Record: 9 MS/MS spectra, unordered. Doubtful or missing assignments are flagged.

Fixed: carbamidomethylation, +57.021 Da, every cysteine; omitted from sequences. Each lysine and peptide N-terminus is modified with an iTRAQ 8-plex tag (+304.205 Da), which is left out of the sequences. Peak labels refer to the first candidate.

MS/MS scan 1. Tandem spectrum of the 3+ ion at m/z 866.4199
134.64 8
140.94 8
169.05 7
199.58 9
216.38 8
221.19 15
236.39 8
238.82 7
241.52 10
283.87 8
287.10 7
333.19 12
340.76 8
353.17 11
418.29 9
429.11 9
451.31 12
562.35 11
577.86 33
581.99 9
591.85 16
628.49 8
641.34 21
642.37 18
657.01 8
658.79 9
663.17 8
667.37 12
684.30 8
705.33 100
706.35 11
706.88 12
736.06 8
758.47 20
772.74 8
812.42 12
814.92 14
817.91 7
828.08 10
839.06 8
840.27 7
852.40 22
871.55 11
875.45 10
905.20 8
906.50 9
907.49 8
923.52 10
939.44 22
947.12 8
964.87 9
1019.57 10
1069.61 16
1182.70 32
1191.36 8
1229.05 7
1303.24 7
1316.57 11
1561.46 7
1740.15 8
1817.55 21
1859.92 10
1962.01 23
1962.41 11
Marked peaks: no assignments
Candidate: no reliable match

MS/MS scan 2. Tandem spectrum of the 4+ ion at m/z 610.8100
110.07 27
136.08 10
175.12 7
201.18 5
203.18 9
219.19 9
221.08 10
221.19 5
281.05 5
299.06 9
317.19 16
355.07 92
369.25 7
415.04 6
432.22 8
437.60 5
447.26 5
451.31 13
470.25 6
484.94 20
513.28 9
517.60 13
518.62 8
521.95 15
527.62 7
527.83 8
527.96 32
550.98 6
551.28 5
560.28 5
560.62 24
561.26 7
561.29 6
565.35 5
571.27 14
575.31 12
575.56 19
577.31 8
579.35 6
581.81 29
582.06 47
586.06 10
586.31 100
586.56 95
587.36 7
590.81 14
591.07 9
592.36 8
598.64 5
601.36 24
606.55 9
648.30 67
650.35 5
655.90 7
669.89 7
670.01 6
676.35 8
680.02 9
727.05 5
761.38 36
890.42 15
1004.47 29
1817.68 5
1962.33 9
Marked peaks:
| m/z | ion |
|---|---|
| 586.31 | p-H3PO4++++ |
| 586.56 | p-H3PO4++++ 13C |
| 648.30 | y6 |
| 761.38 | y7 |
| 1004.47 | y9 |
| 110.07 | H immonium |
| 560.62 | b8+++ |
| 601.36 | b5-H3PO4++ |
| 317.19 | y3 |
| 890.42 | y8 |
| 571.27 | y10++ |
| 517.60 | b7+++ |
| 606.55 | p-NH3++++ |
| 432.22 | y4 |
| 527.83 | b4-H3PO4++ |
| 669.89 | b6-H3PO4++ |
| 561.26 | y5 |
| 175.12 | y1 |
| 650.35 | b5++ |
Candidate: KTS(ph)FFHNELSEDAAR - 0.70; alternatively KT(ph)SFFHNELSEDAAR - 0.30
Too few site-determining ions to place the modification firmly.

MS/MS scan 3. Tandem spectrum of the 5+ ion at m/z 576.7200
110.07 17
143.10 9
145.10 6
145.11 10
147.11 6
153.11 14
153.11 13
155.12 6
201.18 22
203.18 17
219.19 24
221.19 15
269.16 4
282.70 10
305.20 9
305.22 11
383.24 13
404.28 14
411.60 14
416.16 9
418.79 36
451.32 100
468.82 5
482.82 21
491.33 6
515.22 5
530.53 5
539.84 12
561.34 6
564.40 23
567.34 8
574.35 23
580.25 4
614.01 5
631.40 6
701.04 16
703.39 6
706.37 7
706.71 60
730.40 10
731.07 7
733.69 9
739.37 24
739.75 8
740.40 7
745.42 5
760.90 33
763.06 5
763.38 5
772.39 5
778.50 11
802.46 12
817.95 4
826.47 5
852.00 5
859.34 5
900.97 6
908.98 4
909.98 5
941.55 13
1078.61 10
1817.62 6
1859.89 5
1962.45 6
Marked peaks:
| m/z | ion |
|---|---|
| 451.32 | y1 |
| 418.79 | b2++ |
| 760.90 | y10++ |
| 739.37 | b13+++ |
| 574.35 | b5-H3PO4++ |
| 564.40 | y2 |
| 482.82 | b3++ |
| 110.07 | H immonium |
| 404.28 | b1 |
| 941.55 | y5 |
| 802.46 | b9-H3PO4++ |
| 539.84 | b4++ |
| 778.50 | y4 |
| 305.22 | tag ion |
| 282.70 | y2++ |
| 1078.61 | y6 |
| 416.16 | int HYD |
| 900.97 | b10++ |
| 703.39 | y9++ |
| 772.39 | b14+++ |
| 515.22 | int VHYD |
| 745.42 | b8-H3PO4++ |
| 908.98 | y13-H3PO4++ |
Candidate: VKQNS(ph)IDNNVHYDVLK selected as M+1 - 0.99
Residues whose order the peaks leave open: S5-I6, N8-V10

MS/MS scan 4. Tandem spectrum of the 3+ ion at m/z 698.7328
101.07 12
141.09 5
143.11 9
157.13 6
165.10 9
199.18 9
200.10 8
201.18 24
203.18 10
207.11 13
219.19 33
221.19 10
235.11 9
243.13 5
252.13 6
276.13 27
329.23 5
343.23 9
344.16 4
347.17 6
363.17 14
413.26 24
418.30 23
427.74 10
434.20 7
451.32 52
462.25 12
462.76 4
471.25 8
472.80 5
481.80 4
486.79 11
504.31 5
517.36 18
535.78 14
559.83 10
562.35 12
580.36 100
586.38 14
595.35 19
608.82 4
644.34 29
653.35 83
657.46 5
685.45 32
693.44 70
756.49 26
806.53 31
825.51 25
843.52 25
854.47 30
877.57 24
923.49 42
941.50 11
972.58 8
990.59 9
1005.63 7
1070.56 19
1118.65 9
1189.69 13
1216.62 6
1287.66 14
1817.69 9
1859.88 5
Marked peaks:
| m/z | ion |
|---|---|
| 580.36 | y2 |
| 693.44 | y3 |
| 451.32 | y1 |
| 923.49 | b6-H2O |
| 685.45 | b4-H3PO4 |
| 806.53 | y4 |
| 854.47 | b5 |
| 276.13 | int FQ |
| 756.49 | b5-H3PO4 |
| 843.52 | b6-H3PO4 |
| 877.57 | y5 |
| 418.30 | b1 |
| 1070.56 | b7-H2O |
| 517.36 | b2 |
| 586.38 | b3-H3PO4 |
| 363.17 | int SFQ |
| 1287.66 | b9 |
| 207.11 | int SF-CO |
| 1189.69 | b9-H3PO4 |
| 562.35 | y2-H2O |
| 101.07 | Q immonium |
| 941.50 | b6 |
| 235.11 | int SF |
| 990.59 | b7-H3PO4 |
| 1118.65 | b8-H3PO4 |
| 200.10 | int QA |
| 434.20 | int ASFQ |
| 1005.63 | y6 |
| 347.17 | int FQA |
| 1216.62 | b8 |
| 243.13 | int LE |
Candidate: IVS(ph)VASFQALLEK selected as M+1 - 0.99
Residues whose order the peaks leave open: S3-A5

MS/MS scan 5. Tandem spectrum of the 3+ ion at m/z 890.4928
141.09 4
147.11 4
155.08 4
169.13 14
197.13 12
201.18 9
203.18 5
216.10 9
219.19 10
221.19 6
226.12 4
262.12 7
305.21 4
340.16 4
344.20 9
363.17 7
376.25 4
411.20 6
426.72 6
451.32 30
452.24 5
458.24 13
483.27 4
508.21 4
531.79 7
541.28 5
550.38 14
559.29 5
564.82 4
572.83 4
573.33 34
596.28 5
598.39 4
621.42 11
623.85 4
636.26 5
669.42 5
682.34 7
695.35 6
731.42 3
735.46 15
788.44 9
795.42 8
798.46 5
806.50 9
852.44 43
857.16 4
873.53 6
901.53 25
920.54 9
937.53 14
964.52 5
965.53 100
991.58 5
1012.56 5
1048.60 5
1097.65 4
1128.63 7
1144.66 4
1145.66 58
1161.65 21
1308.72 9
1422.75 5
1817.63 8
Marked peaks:
| m/z | ion |
|---|---|
| 965.53 | b6 |
| 1145.66 | y9 |
| 852.44 | b5 |
| 573.33 | y9++ |
| 451.32 | y1 |
| 901.53 | b6-CH4SO |
| 1161.65 | b8 |
| 735.46 | y4 |
| 169.13 | int PV-CO |
| 937.53 | y16++ |
| 550.38 | y2 |
| 458.24 | int PVFN |
| 197.13 | int PV |
| 621.42 | y3 |
| 920.54 | y6 |
| 216.10 | int NT |
| 344.20 | int PVF |
| 1308.72 | b9 |
| 788.44 | b5-CH4SO |
| 806.50 | y5 |
| 795.42 | b4 |
| 363.17 | int FNT |
| 682.34 | b3 |
| 262.12 | int FN |
| 1128.63 | y9-NH3 |
| 411.20 | int PGANA |
| 1048.60 | y8 |
| 1422.75 | b10 |
| 452.24 | b1 |
| 991.58 | y7 |
| 559.29 | int PVFNT |
| 226.12 | int PGA |
| 1097.65 | b8-CH4SO |
| 155.08 | int PG |
| 305.21 | tag ion |
| 340.16 | int PGAN |
| 623.85 | y10++ |
| 564.82 | y9-NH3++ |
| 731.42 | b4-CH4SO |
Candidate: M(ox)TELGIPVFNTPGANANAVK selected as M+1 - 0.99
Residues whose order the peaks leave open: T2-E3, P7-V8

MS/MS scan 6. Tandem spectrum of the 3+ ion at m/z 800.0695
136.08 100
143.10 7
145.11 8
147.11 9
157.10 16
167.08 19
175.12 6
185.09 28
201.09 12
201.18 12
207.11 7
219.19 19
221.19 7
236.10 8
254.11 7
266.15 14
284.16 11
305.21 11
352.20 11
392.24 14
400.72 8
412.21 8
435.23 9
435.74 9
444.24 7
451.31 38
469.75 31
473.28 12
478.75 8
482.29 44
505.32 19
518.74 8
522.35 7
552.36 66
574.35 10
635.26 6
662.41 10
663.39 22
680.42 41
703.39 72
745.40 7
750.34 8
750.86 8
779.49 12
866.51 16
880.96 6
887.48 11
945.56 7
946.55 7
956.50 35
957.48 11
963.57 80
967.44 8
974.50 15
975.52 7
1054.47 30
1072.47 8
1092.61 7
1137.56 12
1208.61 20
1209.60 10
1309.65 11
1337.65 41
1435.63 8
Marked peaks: no assignments
Candidate: unknown

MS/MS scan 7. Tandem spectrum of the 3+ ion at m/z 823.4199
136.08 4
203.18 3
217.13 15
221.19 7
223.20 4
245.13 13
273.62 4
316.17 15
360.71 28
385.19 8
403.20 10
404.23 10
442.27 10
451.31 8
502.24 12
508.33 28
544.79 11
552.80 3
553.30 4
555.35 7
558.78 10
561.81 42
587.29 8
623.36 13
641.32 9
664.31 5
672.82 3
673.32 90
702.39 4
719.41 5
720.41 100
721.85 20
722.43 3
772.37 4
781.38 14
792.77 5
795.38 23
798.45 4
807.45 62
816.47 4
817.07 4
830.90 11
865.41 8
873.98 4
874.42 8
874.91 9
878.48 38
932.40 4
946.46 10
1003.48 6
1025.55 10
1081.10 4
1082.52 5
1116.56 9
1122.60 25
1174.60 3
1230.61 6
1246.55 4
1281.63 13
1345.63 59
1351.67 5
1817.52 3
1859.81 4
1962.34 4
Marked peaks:
| m/z | ion |
|---|---|
| 720.41 | y4 |
| 673.32 | b10++ |
| 807.45 | y5 |
| 1345.63 | b10 |
| 561.81 | y8++ |
| 878.48 | y6 |
| 360.71 | y4++ |
| 508.33 | y2 |
| 1122.60 | y8 |
| 795.38 | b12++ |
| 721.85 | b11++ |
| 217.13 | int PF-CO |
| 316.17 | int PFA |
| 245.13 | int PF |
| 1281.63 | b10-CH4SO |
| 623.36 | y3 |
| 502.24 | b6++ |
| 830.90 | b13++ |
| 1025.55 | y7 |
| 442.27 | b1 |
| 558.78 | b7++ |
| 946.46 | b5 |
| 404.23 | y5++ |
| 403.20 | int PFAS |
| 874.91 | y15-NH3++ |
| 1116.56 | b7 |
| 587.29 | b8++ |
| 865.41 | b14-H2O++ |
| 451.31 | y1 |
| 874.42 | b14++ |
| 555.35 | b2 |
| 1003.48 | b6 |
| 1230.61 | b9 |
| 664.31 | b10-H2O++ |
| 1351.67 | y11 |
| 553.30 | y8-NH3++ |
| 817.07 | p-H2O+++ |
| 702.39 | b3 |
| 552.80 | y8-H2O++ |
Candidate: HLM(ox)EDGLGGDPFASPDGK selected as M+1 - 0.99
Residues whose order the peaks leave open: E4-D5

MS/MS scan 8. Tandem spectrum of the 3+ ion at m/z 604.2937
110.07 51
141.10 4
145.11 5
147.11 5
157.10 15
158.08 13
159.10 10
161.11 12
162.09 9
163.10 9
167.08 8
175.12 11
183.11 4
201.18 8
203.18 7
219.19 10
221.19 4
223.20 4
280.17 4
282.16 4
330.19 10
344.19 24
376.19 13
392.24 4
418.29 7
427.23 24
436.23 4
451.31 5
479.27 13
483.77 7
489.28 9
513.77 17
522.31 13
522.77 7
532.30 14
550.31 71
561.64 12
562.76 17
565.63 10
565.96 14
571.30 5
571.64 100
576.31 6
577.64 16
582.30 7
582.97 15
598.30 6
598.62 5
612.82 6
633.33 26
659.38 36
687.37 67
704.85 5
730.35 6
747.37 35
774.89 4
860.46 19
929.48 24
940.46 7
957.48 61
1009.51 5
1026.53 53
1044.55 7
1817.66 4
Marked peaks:
| m/z | ion |
|---|---|
| 571.64 | p-H3PO4+++ |
| 550.31 | b3 |
| 687.37 | b4 |
| 1026.53 | y11-H3PO4 |
| 110.07 | H immonium |
| 659.38 | a4 |
| 747.37 | y8 |
| 633.33 | y7 |
| 929.48 | y10-H3PO4 |
| 427.23 | b6-H3PO4++ |
| 344.19 | b4++ |
| 860.46 | y9 |
| 513.77 | y11-H3PO4++ |
| 562.76 | y11++ |
| 532.30 | b3-H2O |
| 479.27 | b2 |
| 376.19 | y4 |
| 522.31 | a3 |
| 175.12 | y1 |
| 489.28 | y5 |
| 483.77 | b7-H3PO4++ |
| 582.30 | y12-H3PO4++ |
| 576.31 | y6 |
| 612.82 | b10-H3PO4++ |
| 598.30 | p-H2O+++ |
| 730.35 | y8-NH3 |
| 598.62 | p-NH3+++ |
| 392.24 | b1 |
Candidate: SSAHPS(ph)LNGSLGGSR - 0.99
Residues whose order the peaks leave open: P5-S6, G12-S14

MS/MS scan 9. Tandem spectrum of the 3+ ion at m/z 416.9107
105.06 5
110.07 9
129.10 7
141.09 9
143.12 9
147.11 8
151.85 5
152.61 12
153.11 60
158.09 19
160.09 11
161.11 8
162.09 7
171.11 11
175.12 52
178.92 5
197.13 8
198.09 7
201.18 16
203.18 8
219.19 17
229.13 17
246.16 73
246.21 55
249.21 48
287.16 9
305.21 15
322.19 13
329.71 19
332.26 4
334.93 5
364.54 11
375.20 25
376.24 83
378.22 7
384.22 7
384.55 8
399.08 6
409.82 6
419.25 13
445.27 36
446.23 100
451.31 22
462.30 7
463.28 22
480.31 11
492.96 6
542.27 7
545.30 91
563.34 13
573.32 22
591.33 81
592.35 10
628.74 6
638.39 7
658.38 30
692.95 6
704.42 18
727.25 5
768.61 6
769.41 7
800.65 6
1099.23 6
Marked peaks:
| m/z | ion |
|---|---|
| 446.23 | y4 |
| 545.30 | y5 |
| 376.24 | b1 |
| 591.33 | b3 |
| 246.16 | y2 |
| 175.12 | y1 |
| 445.27 | b2-H2O |
| 658.38 | y6 |
| 375.20 | y3 |
| 463.28 | b2 |
| 573.32 | b3-H2O |
| 158.09 | y1-NH3 |
| 704.42 | b4 |
| 229.13 | y2-NH3 |
| 305.21 | tag ion |
| 563.34 | a3 |
| 171.11 | int VA |
| 592.35 | b3 13C |
| 143.12 | int VA-CO |
| 769.41 | y7-NH3 |
Candidate: ASQIVAEAR - 0.99
Residues whose order the peaks leave open: none

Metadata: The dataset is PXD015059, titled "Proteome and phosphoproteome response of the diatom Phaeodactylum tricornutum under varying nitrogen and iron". The sample analysed here came from Phaeodactylum tricornutum. Trypsin digestion, iTRAQ 8-plex labelling, fractionation, IMAC phosphopeptide enrichment for phospho runs, LC-MS/MS on LTQ Orbitrap Velos or Velos Pro. Tandem mass spectra were obtained on LTQ Orbitrap Velos.